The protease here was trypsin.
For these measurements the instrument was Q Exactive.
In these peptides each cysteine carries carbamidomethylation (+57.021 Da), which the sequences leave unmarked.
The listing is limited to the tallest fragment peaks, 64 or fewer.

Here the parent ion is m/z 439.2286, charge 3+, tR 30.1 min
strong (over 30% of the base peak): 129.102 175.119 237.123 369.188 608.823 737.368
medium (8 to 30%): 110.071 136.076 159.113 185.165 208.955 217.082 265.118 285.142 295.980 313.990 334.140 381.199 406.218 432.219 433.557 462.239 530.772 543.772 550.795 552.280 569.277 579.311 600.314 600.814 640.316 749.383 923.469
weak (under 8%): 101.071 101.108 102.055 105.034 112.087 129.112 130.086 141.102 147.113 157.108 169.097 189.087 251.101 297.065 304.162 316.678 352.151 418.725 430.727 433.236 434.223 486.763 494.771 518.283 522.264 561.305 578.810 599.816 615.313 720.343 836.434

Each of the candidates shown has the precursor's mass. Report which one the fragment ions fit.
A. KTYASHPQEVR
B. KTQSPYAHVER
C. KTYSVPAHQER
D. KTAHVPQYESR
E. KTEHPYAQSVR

The peptide is KTYSVPAHQER (C). Matches (b and y ions) = 4 for A, 3 for B, 14 for C, 2 for D and 2 for E.

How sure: 99%
Fragment ions: y1 = 175.119, y2 = 304.162, y3 = 432.219, y4 = 569.277, y4^2+ = 285.142, y5 = 640.316, y6 = 737.368, y6^2+ = 369.188, y7 = 836.434, y7^2+ = 418.725, y8 = 923.469, y8^2+ = 462.239, y9^2+ = 543.772, b5 = 579.311, y1-H2O = 157.108, y6-NH3 = 720.343, b5-H2O = 561.305, b8-NH3^2+ = 434.223, a1 = 101.108, precursor-NH3^3+ = 433.557, PA-CO internal = 141.102, PA internal = 169.097, TY-CO internal = 237.123, YS internal = 251.101, TY internal = 265.118, TYS-H2O internal = 334.140, TYS internal = 352.151, imm. Q = 101.071, imm. E = 102.055, imm. H = 110.071, imm. R-NH3 = 112.087, imm. R = 129.112, imm. Y = 136.076